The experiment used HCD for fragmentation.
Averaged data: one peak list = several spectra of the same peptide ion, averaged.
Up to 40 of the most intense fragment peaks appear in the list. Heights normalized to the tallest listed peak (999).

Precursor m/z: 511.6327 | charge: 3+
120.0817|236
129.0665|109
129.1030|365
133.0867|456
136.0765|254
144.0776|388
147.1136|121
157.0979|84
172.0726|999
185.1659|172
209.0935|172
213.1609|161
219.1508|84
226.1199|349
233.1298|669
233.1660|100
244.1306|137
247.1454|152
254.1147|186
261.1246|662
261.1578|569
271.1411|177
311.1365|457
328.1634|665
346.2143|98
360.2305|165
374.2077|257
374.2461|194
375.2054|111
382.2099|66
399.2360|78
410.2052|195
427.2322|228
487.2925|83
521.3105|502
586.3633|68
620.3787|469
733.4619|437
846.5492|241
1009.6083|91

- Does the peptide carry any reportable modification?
  Yes, report carbamylation on the N-terminus.

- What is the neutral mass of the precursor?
  It is 1531.876 Da, since (m/z − 1.00728) × 3 gives that value.

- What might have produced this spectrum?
  [Carbamyl]-QVGVPYIIVFLNK
Conf.: very high
Alternative assignments: n/a

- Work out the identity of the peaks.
  120.0817 Imm-F, 129.1030 y1-H2O, 136.0765 Imm-Y, 144.0776 a1, 147.1136 y1, 157.0979 int. VG, 172.0726 b1, 185.1659 int. IV-CO, 213.1609 int. IV, 219.1508 int. VF-CO, 233.1298 int. PY-CO, 244.1306 y2-NH3, 247.1454 int. VF, 254.1147 b2-NH3, 261.1246 int. PY, 261.1578 y2, 271.1411 b2, 311.1365 b3-NH3, 328.1634 b3, 360.2305 int. IVF, 374.2077 int. PYI, 374.2461 y3, 375.2054 int. FLN, 399.2360 a4, 410.2052 b4-NH3, 427.2322 b4, 487.2925 int. PYII, 521.3105 y4, 586.3633 int. PYIIV, 620.3787 y5, 733.4619 y6, 846.5492 y7, 1009.6083 y8

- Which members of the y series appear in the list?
  y1, y2, y3, y4, y5, y6, y7 and y8.

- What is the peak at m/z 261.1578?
  The identity of the m/z 261.1578 peak is y2: the last 2 residues (NK), charge 1+.

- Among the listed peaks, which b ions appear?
  b1, b2, b3 and b4.